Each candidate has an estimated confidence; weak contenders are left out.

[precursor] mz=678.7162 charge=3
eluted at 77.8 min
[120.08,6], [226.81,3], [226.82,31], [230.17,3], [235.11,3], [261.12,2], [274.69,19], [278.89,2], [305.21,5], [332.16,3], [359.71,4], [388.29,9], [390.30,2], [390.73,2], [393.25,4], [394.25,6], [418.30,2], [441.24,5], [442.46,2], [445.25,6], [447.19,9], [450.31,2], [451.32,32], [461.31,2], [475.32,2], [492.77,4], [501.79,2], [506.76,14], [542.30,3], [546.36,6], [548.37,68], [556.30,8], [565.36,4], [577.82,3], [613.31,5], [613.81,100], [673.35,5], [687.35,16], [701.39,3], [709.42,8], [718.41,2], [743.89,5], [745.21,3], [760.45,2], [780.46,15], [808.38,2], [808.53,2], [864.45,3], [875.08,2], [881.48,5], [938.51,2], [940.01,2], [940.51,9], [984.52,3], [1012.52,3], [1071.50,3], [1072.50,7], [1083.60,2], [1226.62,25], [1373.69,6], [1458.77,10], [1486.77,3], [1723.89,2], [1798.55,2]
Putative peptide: (+304.21)-RGAEYMVDFLPK(+304.21)
P(correct): 99%
Competing matches: none in contention
Modified residues: a TMTpro tag on the N-terminus and a TMTpro tag on K12; Molecular formula: C81[13C]14H150N18[15N]4O24S; Calculated monoisotopic mass: 2033.1265 Da; Precursor error: +0.1 ppm; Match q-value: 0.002; Termini: one end was not made by the enzyme; Residues the ladder does not order: R1-E4
Fragment assignments: y1 (451.32) | y2 (548.37) | y2²⁺ (274.69) | y4 (808.53) | b4 (718.41) | b4²⁺ (359.71) | b5 (881.48) | b5²⁺ (441.24) | b6 (1012.52) | b6²⁺ (506.76) | b7²⁺ (556.30) | b8 (1226.62) | b8²⁺ (613.81) | b9 (1373.69) | b9²⁺ (687.35) | b10 (1486.77) | b10²⁺ (743.89) | b4-NH3 (701.39) | b5-NH3 (864.45) | a6 (984.52) | a10 (1458.77) | imm(F) (120.08) | cleaved tag (305.21)

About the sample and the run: Proteins were proteolysed with trypsin. What were the spectra measured on? Orbitrap Fusion Lumos.